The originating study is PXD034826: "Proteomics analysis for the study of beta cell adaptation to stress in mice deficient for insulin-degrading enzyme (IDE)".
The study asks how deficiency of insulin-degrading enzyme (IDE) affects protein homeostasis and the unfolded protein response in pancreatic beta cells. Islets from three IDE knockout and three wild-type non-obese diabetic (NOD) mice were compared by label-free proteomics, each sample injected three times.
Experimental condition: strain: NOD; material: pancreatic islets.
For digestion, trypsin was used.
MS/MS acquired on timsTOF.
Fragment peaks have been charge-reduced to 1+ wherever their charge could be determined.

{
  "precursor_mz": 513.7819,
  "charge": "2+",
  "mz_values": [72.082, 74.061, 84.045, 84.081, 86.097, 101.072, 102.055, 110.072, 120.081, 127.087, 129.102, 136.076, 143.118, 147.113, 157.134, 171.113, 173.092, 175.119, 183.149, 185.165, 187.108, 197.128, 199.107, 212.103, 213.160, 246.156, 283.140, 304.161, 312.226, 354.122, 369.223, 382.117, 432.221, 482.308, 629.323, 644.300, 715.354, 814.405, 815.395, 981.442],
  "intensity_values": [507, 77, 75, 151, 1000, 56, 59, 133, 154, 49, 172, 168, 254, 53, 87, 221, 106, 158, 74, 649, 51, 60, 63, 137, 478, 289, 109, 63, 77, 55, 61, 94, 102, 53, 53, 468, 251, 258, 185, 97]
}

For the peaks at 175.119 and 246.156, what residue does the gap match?
The gap comes to 71.037. The residue that fits is alanine (A), residue mass 71.037.

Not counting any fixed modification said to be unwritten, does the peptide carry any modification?
Modifications to report: none.

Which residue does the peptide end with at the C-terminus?
R, arginine.

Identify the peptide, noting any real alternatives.
LVVAPDADAR 99%

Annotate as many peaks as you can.
72.082 -> imm. V, 86.097 -> imm. L/I, 143.118 -> internal VA-CO, 171.113 -> internal VA, 175.119 -> y1+, 185.165 -> a2+, 213.160 -> b2+, 246.156 -> y2+, 312.226 -> b3+, 432.221 -> y4+, 644.300 -> y6+, 814.405 -> y8+

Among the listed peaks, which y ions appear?
y1, y2, y4, y6 and y8.

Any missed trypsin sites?
Count: 0.